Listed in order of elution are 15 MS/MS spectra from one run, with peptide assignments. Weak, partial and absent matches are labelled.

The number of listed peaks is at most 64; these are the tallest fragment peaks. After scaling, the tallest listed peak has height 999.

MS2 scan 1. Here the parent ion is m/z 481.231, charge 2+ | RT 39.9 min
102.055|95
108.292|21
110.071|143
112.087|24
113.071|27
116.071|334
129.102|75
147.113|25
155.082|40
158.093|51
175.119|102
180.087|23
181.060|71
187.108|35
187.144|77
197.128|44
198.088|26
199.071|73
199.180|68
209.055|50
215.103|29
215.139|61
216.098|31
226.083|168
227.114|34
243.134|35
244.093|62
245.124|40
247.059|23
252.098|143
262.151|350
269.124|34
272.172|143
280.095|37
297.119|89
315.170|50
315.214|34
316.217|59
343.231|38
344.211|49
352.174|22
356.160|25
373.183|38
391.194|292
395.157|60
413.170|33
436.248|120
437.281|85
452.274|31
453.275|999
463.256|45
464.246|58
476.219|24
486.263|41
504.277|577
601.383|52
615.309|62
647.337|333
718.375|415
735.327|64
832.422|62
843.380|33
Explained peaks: a1 (102.055); imm(R-NH3) (112.087); y1-NH3 (158.093); y1 (175.119); int AE[Methyl]-CO (187.108); int AE[Methyl] (215.103); int LE-CO (215.139); a2 (216.098); b2-H2O (226.083); int LE (243.134); b2 (244.093); y2-NH3 (245.124); y2 (262.151); b3-H2O (297.119); y5-H2O^2+ (315.170); y3-H2O (373.183); y3 (391.194); y4-H2O (486.263); y4 (504.277); y5 (647.337); y6 (718.375); y7 (832.422)
Candidates:
1. ENAE[Methyl]LESR (prob. 90%)
Monoisotopic mass: 960.4512 Da
Explained intensity: 47%
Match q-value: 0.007
Precursor neutral mass: 960.447 Da

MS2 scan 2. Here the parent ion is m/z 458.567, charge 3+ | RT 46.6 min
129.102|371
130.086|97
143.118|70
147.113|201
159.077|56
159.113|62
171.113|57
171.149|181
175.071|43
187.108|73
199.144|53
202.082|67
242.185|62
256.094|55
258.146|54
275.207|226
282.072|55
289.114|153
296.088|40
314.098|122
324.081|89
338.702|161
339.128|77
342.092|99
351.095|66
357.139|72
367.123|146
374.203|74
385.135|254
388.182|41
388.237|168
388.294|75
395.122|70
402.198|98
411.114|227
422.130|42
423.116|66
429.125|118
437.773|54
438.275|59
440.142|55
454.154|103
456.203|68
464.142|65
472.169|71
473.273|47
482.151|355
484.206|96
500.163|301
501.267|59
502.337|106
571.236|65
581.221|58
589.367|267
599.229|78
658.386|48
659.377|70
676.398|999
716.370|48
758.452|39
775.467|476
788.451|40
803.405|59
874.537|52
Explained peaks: y1-H2O (129.102); y1-NH3 (130.086); int AV-CO (143.118); y1 (147.113); int SA (159.077); int VS-CO (159.113); int AV (171.113); int VV-CO (171.149); int SS (175.071); int VS (187.108); int VV (199.144); int SN (202.082); int IK (242.185); int SAV (258.146); y2 (275.207); int SSN (289.114); a3 (314.098); b3-H2O (324.081); y6^2+ (338.702); b3 (342.092); int Q[Ammonia-loss]DSA (385.135); int VSSN (388.182); y7^2+ (388.237); y3 (388.294); int SSNI (402.198); b4-H2O (411.114); b4 (429.125); y8^2+ (437.773); y8^2+ M+1 (438.275); a5 (472.169); b5-H2O (482.151); b5 (500.163); y4 (502.337); a6 (571.236); b6-H2O (581.221); y5 (589.367); b6 (599.229); y6-H2O (658.386); y6-NH3 (659.377); y6 (676.398); y7 (775.467); y8 (874.537)
Candidates:
1. DQ[Ammonia-loss]DSAVVSSNIKK (prob. 70%)
Precursor neutral mass: 1372.679 Da

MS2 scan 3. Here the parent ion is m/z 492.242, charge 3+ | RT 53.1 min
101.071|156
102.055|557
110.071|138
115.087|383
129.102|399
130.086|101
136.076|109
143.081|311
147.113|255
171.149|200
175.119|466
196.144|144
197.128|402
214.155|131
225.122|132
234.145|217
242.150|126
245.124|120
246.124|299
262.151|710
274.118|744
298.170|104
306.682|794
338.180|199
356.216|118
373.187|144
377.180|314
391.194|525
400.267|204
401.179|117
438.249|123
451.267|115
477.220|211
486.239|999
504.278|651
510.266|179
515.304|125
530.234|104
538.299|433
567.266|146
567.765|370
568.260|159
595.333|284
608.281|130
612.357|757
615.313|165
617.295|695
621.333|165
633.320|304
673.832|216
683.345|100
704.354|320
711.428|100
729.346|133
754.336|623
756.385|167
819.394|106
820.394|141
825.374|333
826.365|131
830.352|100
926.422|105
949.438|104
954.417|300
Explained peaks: a1 (101.071); imm(E) (102.055); y1 (175.119); a2 (214.155); b2-NH3 (225.122); b2 (242.150); y2-NH3 (245.124); y2 (262.151); y3-H2O (373.187); b6-H2O^2+ (377.180); y3 (391.194); int REN[Deamidated] (401.179); b8-H2O^2+ (477.220); precursor-H2O^3+ (486.239); y4 (504.278); b4-NH3 (510.266); y10-H2O^2+ (608.281); y5-H2O (615.313); y10^2+ (617.295); y5 (633.320); y11^2+ (673.832); y6 (704.354); b6-NH3 (754.336); b7-NH3 (825.374); b8-NH3 (954.417)
Candidates:
1. QLEREN[Deamidated]AELESR (prob. 95%)
Monoisotopic mass: 1473.7060 Da
Explained intensity: 49%
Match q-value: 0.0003
Precursor neutral mass: 1473.704 Da

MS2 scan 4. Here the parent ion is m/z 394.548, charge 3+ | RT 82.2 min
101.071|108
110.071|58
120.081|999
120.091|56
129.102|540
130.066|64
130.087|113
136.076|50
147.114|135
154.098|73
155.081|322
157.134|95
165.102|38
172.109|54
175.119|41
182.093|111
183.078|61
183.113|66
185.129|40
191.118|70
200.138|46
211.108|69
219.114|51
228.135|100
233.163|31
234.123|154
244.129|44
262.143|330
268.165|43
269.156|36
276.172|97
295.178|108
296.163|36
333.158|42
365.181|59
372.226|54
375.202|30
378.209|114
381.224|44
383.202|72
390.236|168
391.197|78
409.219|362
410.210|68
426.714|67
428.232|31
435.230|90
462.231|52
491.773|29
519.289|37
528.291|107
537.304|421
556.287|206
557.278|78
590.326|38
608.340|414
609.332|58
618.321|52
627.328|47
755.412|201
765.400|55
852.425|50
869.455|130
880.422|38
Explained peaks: a1 (101.071); imm(F) (120.081); y1-H2O (129.102); y1-NH3 (130.087); y1 (147.114); int AL-CO (157.134); a2 (172.109); b2-H2O (182.093); b2-NH3 (183.078); int AL (185.129); int FA-CO (191.118); int LN-CO (200.138); int FA (219.114); int LN (228.135); y2-H2O (244.129); y2 (262.143); y4^2+ (269.156); int FK (276.172); b3-H2O (295.178); b3-NH3 (296.163); int NFA (333.158); y3-H2O (372.226); int LNF (375.202); y6^2+ (378.209); y3 (390.236); int FKD (391.197); b4-H2O (409.219); y7-NH3^2+ (426.714); y7^2+ (435.230); y8^2+ (491.773); y4-H2O (519.289); y4 (537.304); b5-H2O (556.287); b5-NH3 (557.278); y5-H2O (590.326); y5 (608.340); b6-H2O (627.328); y6 (755.412); y7-NH3 (852.425); y7 (869.455)
Candidates:
1. QALNFAFKDK (prob. 99%)
Monoisotopic mass: 1180.6241 Da
Explained intensity: 77%
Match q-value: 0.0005
Precursor neutral mass: 1180.622 Da

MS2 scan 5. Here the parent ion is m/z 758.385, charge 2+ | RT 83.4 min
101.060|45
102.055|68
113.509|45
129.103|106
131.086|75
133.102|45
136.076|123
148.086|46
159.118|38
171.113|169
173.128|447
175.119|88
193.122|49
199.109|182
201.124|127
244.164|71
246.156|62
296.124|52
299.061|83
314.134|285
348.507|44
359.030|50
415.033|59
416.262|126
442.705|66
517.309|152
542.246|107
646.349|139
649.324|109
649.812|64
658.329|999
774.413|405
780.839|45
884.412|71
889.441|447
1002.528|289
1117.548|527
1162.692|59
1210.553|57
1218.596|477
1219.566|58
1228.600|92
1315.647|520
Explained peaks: imm(E) (102.055); int GL (171.113); a2 (173.128); y1 (175.119); int PT (199.109); b2 (201.124); y2 (246.156); int PTD-H2O (296.124); int PTD (314.134); y4 (416.262); y5 (517.309); int PTDLD (542.246); y6 (646.349); y12-H2O^2+ (649.324); y12-NH3^2+ (649.812); y12^2+ (658.329); y7 (774.413); y8 (889.441); y9 (1002.528); y10 (1117.548); y11 (1218.596); y12 (1315.647)
Candidates:
1. TVPTDLDQETGLAR (prob. 99%)
Monoisotopic mass: 1514.7577 Da
Explained intensity: 81%
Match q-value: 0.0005
Precursor neutral mass: 1514.755 Da

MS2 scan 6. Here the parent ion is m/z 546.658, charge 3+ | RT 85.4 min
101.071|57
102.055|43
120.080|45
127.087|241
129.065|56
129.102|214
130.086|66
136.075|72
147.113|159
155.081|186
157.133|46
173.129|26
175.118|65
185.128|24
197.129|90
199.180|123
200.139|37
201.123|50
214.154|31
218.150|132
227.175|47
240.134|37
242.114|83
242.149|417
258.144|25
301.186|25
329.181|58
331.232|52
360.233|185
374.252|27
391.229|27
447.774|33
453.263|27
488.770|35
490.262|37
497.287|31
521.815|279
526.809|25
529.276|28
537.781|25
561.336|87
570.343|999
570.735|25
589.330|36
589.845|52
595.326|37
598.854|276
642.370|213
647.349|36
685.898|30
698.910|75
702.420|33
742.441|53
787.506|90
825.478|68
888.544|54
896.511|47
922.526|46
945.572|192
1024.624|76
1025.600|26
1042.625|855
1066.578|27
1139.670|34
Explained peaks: a2 (101.071); int GP-CO (127.087); b2 (129.065); y1-H2O (129.102); y1-NH3 (130.086); y1 (147.113); int GP (155.081); int AI-CO (157.133); int AI (185.128); int IL-CO (199.180); y2-H2O (200.139); y2-NH3 (201.123); a3 (214.154); y2 (218.150); int IL (227.175); int LSG-H2O (240.134); int SGP (242.114); b3 (242.149); int LSG (258.144); y3 (331.232); y10^2+ (521.815); y11-H2O^2+ (561.336); y11^2+ (570.343); y12-H2O^2+ (589.845); y12^2+ (598.854); y13^2+ (642.370); y14^2+ (698.910); y7 (787.506); y8 (888.544); y9 (945.572); y10-H2O (1024.624); y10-NH3 (1025.600); y10 (1042.625); y11 (1139.670)
Candidates:
1. GAILSGPPGTGK[Carbamidomethyl]TLLAK (prob. 70%)
Precursor neutral mass: 1636.952 Da

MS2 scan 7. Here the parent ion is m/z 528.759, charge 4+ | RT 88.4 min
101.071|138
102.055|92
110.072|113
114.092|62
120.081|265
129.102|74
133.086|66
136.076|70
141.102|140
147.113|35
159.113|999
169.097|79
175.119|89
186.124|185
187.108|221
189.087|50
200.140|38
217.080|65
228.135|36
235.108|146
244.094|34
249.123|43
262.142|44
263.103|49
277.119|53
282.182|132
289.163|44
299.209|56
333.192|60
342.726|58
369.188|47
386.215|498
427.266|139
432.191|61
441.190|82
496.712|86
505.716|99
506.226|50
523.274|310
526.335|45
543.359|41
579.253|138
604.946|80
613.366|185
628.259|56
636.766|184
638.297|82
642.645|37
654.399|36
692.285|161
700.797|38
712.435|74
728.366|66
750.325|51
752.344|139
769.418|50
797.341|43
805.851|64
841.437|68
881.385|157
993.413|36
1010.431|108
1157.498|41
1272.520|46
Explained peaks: imm(Q) (101.071); imm(E) (102.055); imm(H) (110.072); imm(F) (120.081); a2 (159.113); b2-H2O (169.097); y1 (175.119); b2 (187.108); int QV-CO (200.140); int QV (228.135); int DF-CO (235.108); int QD (244.094); int FE-CO (249.123); y4^2+ (262.142); int DF (263.103); int FE (277.119); b3-H2O (282.182); y2 (289.163); int LK[Carbamidomethyl] (299.209); y3-NH3 (369.188); y3 (386.215); int LK[Carbamidomethyl]Q (427.266); y7-H2O^2+ (432.191); y7^2+ (441.190); y8-H2O^2+ (496.712); y8^2+ (505.716); y4 (523.274); int VLK[Carbamidomethyl]Q (526.335); y9^2+ (579.253); y14^3+ (604.946); b5 (613.366); y10-NH3^2+ (628.259); y10^2+ (636.766); y5 (638.297); y15^3+ (642.645); y11-NH3^2+ (692.285); y11^2+ (700.797); b6 (712.435); y12^2+ (750.325); y6 (752.344); y13-NH3^2+ (805.851); y7 (881.385); y8-NH3 (993.413); y8 (1010.431); y9 (1157.498); y10 (1272.520)
Candidates:
1. SVLK[Carbamidomethyl]QVQDFEENDHPNR (prob. 70%)
Precursor neutral mass: 2111.007 Da

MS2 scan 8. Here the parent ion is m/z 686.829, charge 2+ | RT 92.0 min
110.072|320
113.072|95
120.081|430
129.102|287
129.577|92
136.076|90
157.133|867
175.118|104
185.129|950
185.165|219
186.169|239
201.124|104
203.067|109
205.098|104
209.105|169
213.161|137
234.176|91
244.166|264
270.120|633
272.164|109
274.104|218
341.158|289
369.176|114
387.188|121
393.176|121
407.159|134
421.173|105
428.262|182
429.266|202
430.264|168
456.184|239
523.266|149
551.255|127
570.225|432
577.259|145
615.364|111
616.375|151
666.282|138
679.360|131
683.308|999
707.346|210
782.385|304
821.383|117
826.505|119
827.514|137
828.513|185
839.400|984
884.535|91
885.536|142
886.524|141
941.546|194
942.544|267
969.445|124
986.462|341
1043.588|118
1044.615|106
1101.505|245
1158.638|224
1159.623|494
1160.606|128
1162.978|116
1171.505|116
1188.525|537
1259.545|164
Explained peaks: imm(H) (110.072); imm(F) (120.081); a2 (157.133); b2 (185.129); int VL-CO (185.165); int SD (203.067); int FG (205.098); int AH (209.105); int VL (213.161); a3 (244.166); y2 (270.120); b3 (272.164); int ASD (274.104); y3 (341.158); b4-H2O (369.176); b4 (387.188); int SDFG (407.159); int ASDF (421.173); y4 (456.184); y10^2+ (551.255); y5 (570.225); y6-NH3 (666.282); y6 (683.308); y7 (782.385); y8-H2O (821.383); y8 (839.400); y9-NH3 (969.445); y9 (986.462); y10 (1101.505); y11-NH3 (1171.505); y11 (1188.525); y12 (1259.545)
Candidates:
1. IASDFGVLNDAHN (prob. 99%)
Monoisotopic mass: 1371.6419 Da
Explained intensity: 66%
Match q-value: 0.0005
Precursor neutral mass: 1371.643 Da

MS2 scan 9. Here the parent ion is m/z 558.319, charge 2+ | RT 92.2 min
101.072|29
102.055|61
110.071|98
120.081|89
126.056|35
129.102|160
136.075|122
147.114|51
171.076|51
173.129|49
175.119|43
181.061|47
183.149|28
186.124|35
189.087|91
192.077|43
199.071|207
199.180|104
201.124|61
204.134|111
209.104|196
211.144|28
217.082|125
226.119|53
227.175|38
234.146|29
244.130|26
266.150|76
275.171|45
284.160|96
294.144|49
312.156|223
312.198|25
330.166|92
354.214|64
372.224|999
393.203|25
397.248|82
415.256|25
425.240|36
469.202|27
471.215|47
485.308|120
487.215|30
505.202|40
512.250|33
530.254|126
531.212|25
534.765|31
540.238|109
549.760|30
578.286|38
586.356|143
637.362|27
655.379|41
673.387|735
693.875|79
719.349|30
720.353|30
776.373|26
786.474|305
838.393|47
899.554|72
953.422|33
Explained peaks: a1 (102.055); y1-H2O (129.102); y1 (147.114); int SL-CO (173.129); int LP-CO (183.149); y2-H2O (186.124); a2 (189.087); b2-H2O (199.071); int LL-CO (199.180); int SL (201.124); y2 (204.134); int LP (211.144); b2 (217.082); int PAG (226.119); int LL (227.175); y3 (275.171); b3-H2O (312.156); b3 (330.166); y4-H2O (354.214); y4 (372.224); int LLST (415.256); b4-H2O (425.240); y5 (485.308); y6 (586.356); y7-H2O (655.379); y7 (673.387); y8 (786.474); y9 (899.554)
Candidates:
1. ESLLSTLPAGK (prob. 99%)
Monoisotopic mass: 1114.6234 Da
Explained intensity: 68%
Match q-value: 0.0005
Precursor neutral mass: 1114.623 Da

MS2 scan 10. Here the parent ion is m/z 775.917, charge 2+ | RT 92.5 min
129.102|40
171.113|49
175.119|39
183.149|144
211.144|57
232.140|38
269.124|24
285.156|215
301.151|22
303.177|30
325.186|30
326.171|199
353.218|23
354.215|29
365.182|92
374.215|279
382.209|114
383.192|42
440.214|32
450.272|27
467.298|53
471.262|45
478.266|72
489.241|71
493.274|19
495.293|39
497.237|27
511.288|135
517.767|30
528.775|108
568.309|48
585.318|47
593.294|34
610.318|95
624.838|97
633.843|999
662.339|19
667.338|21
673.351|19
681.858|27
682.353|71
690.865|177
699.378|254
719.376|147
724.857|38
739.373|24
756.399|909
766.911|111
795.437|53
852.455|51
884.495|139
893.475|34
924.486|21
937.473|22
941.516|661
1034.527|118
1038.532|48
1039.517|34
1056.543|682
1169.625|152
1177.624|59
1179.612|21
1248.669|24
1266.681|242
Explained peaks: b2 (171.113); y1 (175.119); int PI-CO (183.149); int PI (211.144); y2 (232.140); int GNP (269.124); b3 (285.156); int DGK (301.151); y3 (303.177); int NPI (325.186); int PID (326.171); a4 (354.215); b4-NH3 (365.182); y4 (374.215); b4 (382.209); int PIDG (383.192); int NPID (440.214); a5 (467.298); y10^2+ (471.262); b5-NH3 (478.266); y5 (489.241); b5 (495.293); int PIDGK (511.288); y11^2+ (528.775); int PIDGKG (568.309); y12^2+ (585.318); b6-NH3 (593.294); b6 (610.318); b13^2+ (624.838); y13^2+ (633.843); b7 (667.338); y14-H2O^2+ (681.858); y7-NH3 (682.353); y14^2+ (690.865); y7 (699.378); y15^2+ (719.376); y8-NH3 (739.373); y8 (756.399); precursor-H2O^2+ (766.911); b8 (795.437); b9 (852.455); y9 (884.495); y10-NH3 (924.486); y10 (941.516); y11-H2O (1038.532); y11-NH3 (1039.517); y11 (1056.543); y12 (1169.625); b12 (1177.624); b13 (1248.669); y13 (1266.681)
Candidates:
1. LGNPIDGKGPIDAAGR (prob. 99%)
Monoisotopic mass: 1549.8213 Da
Explained intensity: 94%
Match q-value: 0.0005
Precursor neutral mass: 1549.819 Da

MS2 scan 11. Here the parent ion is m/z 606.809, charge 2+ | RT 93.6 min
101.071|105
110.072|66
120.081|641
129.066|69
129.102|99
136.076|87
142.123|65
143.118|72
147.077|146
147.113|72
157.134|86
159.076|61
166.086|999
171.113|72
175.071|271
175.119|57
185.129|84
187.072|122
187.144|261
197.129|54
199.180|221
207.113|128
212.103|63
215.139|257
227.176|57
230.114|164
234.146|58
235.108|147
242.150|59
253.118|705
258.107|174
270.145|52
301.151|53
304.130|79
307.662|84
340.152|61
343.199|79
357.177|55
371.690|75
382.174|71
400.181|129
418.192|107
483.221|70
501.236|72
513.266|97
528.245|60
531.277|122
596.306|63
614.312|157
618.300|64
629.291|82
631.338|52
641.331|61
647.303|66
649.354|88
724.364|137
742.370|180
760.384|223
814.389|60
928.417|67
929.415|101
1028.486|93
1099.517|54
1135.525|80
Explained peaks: imm(Q) (101.071); imm(F) (120.081); int SS-CO (147.077); int TG (159.076); y1 (166.086); int SS (175.071); a2 (187.144); b2-H2O (197.129); int TQ-H2O (212.103); b2 (215.139); int TQ (230.114); y2-H2O (235.108); int QL (242.150); y2 (253.118); int ATQ (301.151); y3 (340.152); int TQL (343.199); b6-H2O (513.266); b6 (531.277); b7-H2O (614.312); b8-H2O (742.370); b8 (760.384); y11 (1099.517)
Candidates:
1. ITGSTATQLSSF (prob. 99%)
Monoisotopic mass: 1211.6034 Da
Explained intensity: 59%
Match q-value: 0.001
Precursor neutral mass: 1211.603 Da

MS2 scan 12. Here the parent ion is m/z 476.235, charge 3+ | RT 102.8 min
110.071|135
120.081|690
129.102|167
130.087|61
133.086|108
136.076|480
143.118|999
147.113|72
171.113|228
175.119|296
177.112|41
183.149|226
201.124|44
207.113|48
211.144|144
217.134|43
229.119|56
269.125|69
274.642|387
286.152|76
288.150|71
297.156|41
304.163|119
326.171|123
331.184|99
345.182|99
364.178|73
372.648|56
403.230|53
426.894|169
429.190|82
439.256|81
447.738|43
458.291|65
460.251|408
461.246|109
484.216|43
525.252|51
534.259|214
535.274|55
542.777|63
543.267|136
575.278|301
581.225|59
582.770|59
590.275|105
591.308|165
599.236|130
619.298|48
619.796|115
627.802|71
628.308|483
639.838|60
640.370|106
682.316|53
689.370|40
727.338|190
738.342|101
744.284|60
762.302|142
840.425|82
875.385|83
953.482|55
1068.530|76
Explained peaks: imm(Y) (136.076); a2 (143.118); b2 (171.113); y1 (175.119); int PL-CO (183.149); int VE-CO (201.124); int PL (211.144); int VE (229.119); int GNP (269.125); y2-H2O (286.152); y2 (304.163); y6-H2O^2+ (372.648); y3 (403.230); y7-H2O^2+ (429.190); y4 (460.251); y9-H2O^2+ (534.259); y9^2+ (543.267); y5-H2O (581.225); y5 (599.236); y11-H2O^2+ (619.796); y6-H2O (744.284); y6 (762.302); y7 (875.385)
Candidates:
1. GLGNPLLYDGVER, carrying an aluminium ion in place of three protons (+23.958 Da) at an undetermined site (prob. 90%)
Precursor neutral mass: 1425.683 Da

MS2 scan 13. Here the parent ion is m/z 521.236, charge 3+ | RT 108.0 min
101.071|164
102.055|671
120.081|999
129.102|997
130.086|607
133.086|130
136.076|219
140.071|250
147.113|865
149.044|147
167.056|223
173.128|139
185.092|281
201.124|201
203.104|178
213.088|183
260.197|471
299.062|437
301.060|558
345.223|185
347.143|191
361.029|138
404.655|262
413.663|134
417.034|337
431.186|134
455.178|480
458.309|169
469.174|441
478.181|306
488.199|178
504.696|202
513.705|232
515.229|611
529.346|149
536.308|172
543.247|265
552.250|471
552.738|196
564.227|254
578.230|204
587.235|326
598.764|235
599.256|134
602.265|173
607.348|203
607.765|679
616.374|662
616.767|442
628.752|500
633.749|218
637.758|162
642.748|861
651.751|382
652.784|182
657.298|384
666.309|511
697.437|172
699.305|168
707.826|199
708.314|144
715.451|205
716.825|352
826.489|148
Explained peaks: a1 (102.055); imm(F) (120.081); y1-H2O (129.102); y1-NH3 (130.086); y1 (147.113); int TV-CO (173.128); int TV (201.124); a2 (203.104); b2-H2O (213.088); y2 (260.197); precursor-H2O^3+ (515.229); y4 (536.308); y9-H2O^2+ (543.247); y9^2+ (552.250); y5 (607.348); y10-H2O^2+ (607.765); y10^2+ (616.767); y11-H2O^2+ (657.298); y11^2+ (666.309); y12-H2O^2+ (707.826); y12-NH3^2+ (708.314); y12^2+ (716.825)
Candidates:
1. ETVELESEAFELK, carrying a calcium ion in place of two protons (+37.947 Da) at an undetermined site (prob. 90%)
Precursor neutral mass: 1560.686 Da

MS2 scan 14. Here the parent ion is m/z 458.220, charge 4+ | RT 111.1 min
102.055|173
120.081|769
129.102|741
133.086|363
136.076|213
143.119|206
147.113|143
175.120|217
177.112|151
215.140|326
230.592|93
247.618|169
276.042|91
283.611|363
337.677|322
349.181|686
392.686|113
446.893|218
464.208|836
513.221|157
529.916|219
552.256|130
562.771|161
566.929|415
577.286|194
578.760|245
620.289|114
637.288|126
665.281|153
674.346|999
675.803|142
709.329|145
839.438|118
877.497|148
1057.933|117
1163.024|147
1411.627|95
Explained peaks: imm(E) (102.055); imm(F) (120.081); y1 (175.120); a2 (215.140); y6^2+ (337.677); y3 (349.181); y4 (464.208); y14^3+ (529.916); y5 (577.286); b10^2+ (578.760); a6 (637.288); b6 (665.281); y6 (674.346); y12^2+ (709.329)
Candidates:
1. LEGIDVFDTKPLDSSR with a calcium ion in place of two protons (+37.947 Da); the site is not settled (prob. 90%)
Precursor neutral mass: 1828.851 Da

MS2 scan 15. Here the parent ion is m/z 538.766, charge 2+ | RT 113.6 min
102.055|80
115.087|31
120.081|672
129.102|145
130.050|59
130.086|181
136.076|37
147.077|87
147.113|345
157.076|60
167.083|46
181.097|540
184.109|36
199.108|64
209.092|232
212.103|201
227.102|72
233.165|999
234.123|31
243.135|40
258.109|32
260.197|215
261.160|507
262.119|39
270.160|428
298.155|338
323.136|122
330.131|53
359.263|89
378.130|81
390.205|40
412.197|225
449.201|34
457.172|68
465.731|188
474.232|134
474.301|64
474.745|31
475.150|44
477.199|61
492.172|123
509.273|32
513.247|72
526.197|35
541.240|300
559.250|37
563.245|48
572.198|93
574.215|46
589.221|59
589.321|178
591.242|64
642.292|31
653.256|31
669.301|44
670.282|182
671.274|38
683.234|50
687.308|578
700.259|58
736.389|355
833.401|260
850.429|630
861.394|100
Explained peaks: a1 (102.055); imm(F) (120.081); y1-H2O (129.102); b1 (130.050); y1-NH3 (130.086); y1 (147.113); a2 (199.108); b2-H2O (209.092); b2 (227.102); y2 (260.197); b3-H2O (323.136); int DDV (330.131); y3 (359.263); int FDD (378.130); y8-NH3^2+ (465.731); y4 (474.301); int FDDV (477.199); int NFDD (492.172); y5 (589.321); b6-H2O (700.259); y6 (736.389); y7-NH3 (833.401); y7 (850.429)
Candidates:
1. [Formyl]-TPNFDDVLK (prob. 80%)
2. T[Formyl]PNFDDVLK (prob. 5%)
The doubt is over which residue is modified.
Precursor neutral mass: 1075.517 Da

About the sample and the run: The origin of the sample is Saccharomyces cerevisiae. Sample conditions: material: mitochondria. The protease used was trypsin. The mass spectrometer was Orbitrap Exploris 480.